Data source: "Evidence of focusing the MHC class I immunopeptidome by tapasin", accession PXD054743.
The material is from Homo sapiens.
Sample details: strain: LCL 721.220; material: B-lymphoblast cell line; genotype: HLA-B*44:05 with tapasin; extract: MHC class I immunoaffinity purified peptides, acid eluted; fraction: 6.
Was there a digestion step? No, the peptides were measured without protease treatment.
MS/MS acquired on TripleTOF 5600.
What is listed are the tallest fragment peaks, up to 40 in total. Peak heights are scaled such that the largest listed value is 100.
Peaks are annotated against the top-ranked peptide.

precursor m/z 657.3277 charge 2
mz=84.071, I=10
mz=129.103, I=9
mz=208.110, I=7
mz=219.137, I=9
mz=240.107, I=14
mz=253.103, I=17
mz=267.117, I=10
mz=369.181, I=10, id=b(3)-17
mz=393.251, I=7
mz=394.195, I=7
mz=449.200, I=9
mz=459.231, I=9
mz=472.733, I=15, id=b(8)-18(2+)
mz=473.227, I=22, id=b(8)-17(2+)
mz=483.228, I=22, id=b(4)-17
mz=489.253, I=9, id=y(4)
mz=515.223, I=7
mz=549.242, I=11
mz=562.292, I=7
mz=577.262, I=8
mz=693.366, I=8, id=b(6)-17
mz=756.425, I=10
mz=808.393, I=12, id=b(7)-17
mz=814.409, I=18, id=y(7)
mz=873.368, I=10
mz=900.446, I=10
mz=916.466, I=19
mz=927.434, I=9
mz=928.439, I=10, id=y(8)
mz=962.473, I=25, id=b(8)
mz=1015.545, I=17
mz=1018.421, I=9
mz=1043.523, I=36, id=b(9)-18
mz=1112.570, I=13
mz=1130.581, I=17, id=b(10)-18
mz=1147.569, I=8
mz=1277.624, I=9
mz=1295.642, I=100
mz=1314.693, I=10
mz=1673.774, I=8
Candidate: QEKNPIDHVSF
ID confidence: 90%
Modifications: none; Chemical formula: C58H88N16O19; Calculated mass: 1312.6412 Da; Species: Homo sapiens; Observed mass: 1312.641 Da; Stretches of unproven order: Q1-K3, P5-D7, V9-F11